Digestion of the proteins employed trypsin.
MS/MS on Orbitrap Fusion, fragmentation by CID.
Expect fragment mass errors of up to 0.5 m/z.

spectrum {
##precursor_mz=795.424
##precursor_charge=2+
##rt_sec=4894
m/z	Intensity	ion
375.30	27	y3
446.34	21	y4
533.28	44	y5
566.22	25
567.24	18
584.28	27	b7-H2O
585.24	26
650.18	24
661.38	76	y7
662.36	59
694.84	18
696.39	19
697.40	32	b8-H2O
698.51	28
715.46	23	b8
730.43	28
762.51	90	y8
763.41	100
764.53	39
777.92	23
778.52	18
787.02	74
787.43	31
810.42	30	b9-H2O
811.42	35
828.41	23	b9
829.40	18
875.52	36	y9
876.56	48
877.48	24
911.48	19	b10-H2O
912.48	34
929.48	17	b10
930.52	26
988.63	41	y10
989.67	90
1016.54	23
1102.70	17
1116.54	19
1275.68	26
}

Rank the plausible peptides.
EAGSGSILITGASASLR (99%)